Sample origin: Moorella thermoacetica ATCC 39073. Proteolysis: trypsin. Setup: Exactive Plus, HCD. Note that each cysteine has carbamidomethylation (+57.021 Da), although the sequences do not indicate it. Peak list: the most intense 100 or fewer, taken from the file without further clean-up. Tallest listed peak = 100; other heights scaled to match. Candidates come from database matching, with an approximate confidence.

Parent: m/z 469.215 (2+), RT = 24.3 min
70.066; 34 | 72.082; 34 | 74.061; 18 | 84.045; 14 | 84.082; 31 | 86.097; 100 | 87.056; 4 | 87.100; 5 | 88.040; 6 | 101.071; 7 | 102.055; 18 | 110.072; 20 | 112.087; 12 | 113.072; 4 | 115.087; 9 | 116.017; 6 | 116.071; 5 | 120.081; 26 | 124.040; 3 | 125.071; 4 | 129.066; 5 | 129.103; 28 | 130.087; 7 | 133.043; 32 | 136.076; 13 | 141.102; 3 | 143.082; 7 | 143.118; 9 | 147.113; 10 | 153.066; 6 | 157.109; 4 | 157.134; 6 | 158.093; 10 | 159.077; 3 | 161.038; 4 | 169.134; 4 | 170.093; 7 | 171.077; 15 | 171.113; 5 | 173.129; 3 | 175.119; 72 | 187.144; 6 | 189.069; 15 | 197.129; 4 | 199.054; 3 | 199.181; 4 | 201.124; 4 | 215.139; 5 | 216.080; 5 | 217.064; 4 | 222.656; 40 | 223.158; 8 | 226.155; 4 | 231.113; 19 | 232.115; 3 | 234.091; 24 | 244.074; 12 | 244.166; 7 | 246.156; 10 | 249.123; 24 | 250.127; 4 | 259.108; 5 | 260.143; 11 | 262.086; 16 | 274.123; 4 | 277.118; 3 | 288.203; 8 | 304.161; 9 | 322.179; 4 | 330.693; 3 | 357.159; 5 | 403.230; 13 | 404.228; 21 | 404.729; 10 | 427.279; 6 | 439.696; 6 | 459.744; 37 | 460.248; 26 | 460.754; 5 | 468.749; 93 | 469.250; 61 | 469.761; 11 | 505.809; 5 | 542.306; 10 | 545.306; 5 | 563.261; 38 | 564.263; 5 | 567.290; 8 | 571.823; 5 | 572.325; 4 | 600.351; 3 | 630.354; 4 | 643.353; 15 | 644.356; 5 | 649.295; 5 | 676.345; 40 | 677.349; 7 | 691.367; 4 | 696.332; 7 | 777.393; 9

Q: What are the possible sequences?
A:
* CTLCVER - 99%

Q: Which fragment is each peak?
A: 175.119 is y1+; 304.161 is y2+; 403.230 is y3+; 563.261 is y4+; 676.345 is y5+; 777.393 is y6+; 262.086 is b2+; 157.109 is y1-H2O+; 158.093 is y1-NH3+; 244.074 is b2-H2O+; 357.159 is b3-H2O+; 133.043 is a1+; 234.091 is a2+; 72.082 is imm. V; 74.061 is imm. T; 84.045 is imm. E-H2O; 86.097 is imm. L/I; 102.055 is imm. E; 112.087 is imm. R-NH3; 87.100 is imm. L/I isotope; 564.263 is y4+ isotope; 677.349 is y5+ isotope

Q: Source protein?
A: Putative sulfite reductase-associated electron transfer protein DsrO (Moth_1604, Q2RI29), residues 196 to 202; number of other genes with the same peptide: 1.

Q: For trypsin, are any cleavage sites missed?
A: There are none.